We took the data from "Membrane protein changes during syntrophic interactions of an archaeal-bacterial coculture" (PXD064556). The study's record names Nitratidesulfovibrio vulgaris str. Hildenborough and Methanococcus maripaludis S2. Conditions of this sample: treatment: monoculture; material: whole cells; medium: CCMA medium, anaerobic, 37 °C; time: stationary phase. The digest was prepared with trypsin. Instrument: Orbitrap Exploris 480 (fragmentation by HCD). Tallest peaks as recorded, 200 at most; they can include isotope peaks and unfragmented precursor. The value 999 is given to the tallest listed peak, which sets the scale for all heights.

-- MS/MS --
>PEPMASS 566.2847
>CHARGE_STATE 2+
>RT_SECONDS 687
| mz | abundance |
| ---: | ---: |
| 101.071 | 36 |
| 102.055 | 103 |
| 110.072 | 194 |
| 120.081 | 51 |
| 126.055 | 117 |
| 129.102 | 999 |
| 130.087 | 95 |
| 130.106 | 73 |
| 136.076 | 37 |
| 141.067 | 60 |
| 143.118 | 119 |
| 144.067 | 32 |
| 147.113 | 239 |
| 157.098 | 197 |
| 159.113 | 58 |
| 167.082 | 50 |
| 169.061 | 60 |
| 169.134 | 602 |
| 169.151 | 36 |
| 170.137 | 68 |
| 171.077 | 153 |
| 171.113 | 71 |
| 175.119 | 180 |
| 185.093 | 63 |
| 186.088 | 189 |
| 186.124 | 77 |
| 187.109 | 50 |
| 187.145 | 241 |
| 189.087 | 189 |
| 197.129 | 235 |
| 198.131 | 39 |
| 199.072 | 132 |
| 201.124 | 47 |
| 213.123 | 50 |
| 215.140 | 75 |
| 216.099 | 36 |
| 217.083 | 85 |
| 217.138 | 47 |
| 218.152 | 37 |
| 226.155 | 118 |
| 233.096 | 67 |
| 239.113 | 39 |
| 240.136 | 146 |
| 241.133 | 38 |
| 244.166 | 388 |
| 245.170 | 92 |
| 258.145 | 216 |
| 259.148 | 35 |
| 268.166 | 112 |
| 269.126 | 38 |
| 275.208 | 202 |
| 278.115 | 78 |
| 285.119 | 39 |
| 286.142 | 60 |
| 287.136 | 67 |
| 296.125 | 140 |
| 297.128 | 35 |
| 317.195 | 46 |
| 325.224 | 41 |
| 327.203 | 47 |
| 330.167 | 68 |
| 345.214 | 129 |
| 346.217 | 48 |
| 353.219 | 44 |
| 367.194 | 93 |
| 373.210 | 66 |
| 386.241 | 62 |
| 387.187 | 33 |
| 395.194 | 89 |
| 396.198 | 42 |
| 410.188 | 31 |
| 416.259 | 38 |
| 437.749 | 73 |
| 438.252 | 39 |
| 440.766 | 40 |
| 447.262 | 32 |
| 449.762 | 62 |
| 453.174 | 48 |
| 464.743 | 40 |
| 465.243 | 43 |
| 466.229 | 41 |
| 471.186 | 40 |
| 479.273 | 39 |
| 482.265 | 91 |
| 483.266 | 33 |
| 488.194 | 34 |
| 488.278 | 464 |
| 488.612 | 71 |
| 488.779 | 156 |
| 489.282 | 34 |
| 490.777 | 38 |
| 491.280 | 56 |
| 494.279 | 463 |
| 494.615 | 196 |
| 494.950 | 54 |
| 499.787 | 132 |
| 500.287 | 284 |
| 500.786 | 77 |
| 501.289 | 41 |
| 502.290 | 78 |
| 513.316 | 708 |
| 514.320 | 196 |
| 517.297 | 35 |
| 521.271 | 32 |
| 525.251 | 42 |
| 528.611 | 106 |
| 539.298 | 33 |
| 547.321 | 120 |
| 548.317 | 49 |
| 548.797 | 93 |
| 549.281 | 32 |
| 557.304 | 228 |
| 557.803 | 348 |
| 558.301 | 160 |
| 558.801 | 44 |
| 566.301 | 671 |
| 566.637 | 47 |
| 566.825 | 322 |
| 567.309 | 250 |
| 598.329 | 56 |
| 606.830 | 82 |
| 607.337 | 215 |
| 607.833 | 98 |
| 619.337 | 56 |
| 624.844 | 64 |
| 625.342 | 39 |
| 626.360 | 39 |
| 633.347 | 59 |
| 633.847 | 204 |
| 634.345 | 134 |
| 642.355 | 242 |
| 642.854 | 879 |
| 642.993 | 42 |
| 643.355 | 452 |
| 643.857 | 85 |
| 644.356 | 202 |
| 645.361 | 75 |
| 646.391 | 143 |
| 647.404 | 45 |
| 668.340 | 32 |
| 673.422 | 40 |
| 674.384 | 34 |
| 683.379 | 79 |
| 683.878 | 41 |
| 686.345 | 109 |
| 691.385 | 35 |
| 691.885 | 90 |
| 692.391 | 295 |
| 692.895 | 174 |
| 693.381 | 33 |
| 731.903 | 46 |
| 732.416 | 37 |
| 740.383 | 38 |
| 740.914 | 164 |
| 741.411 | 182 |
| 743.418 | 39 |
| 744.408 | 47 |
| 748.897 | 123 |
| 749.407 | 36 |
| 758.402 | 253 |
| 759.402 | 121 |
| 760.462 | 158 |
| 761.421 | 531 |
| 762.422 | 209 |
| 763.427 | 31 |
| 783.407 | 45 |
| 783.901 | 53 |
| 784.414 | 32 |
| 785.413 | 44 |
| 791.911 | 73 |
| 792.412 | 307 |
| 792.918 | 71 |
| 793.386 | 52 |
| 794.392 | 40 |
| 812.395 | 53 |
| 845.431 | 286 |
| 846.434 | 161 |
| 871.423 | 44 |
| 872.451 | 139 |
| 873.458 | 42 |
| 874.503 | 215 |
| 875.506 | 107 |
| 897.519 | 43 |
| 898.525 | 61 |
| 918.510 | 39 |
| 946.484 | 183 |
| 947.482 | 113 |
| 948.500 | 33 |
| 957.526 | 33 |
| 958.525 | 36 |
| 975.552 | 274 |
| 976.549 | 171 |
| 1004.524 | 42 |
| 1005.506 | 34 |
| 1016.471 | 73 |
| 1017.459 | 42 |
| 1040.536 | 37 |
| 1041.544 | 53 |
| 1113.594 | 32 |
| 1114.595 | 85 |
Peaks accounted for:
175.119  y(1)
317.195  y(3)
416.259  y(4)
513.316  y(5)
758.402  y(7)
845.431  y(8)
946.484  y(9)
186.088  b(2)
287.136  b(3)
464.743  y(9)-18^2+
169.061  b(2)-17
269.126  b(3)-18
471.186  b(5)-17
465.243  y(9)-18^2+ isotope
514.320  y(5) isotope
759.402  y(7) isotope
846.434  y(8) isotope
947.482  y(9) isotope
Rank 1: ANTSNMPVAAR (more likely than not)